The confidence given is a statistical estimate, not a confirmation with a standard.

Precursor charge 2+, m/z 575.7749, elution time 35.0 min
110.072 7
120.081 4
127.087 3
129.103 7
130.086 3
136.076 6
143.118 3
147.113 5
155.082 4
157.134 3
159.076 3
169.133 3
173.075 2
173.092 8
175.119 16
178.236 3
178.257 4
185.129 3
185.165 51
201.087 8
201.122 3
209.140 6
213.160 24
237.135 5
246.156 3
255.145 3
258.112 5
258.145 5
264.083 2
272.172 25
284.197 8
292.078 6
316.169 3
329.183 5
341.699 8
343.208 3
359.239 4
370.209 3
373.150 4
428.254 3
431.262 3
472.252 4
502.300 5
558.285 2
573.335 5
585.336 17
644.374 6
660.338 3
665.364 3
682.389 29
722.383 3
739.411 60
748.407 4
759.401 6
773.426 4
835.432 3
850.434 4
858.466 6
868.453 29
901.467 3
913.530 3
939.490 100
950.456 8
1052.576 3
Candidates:
1. AEDSYLEAPR 99%
Molecular formula: C49H75N13O19; Monoisotopic mass: 1149.5302 Da; Share of listed intensity explained: 17%; Measured neutral mass: 1149.535 Da; Residues whose order the peaks leave open: A1-E2, S4-Y5
Annotated peaks: 136.076 -> immonium Y; 173.092 -> a2; 175.119 -> y1; 201.087 -> b2; 255.145 -> y2-NH3; 272.172 -> y2; 343.208 -> y3; 472.252 -> y4; 585.336 -> y5; 835.432 -> y7; 950.456 -> y8
Probable co-eluting peptide: VIAEGPPEAIR, 2+, precursor 576.32. Ions: 213.160 -> b2; 284.197 -> b3; 359.239 -> y3; 682.389 -> y6; 739.411 -> y7; 868.453 -> y8; 939.490 -> y9; 1052.576 -> y10

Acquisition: Source species: Moorella thermoacetica ATCC 39073. Conditions of this sample: strain: ATCC 39073. The protease used was trypsin. Fragment spectra were generated by HCD and measured on Orbitrap Fusion Lumos.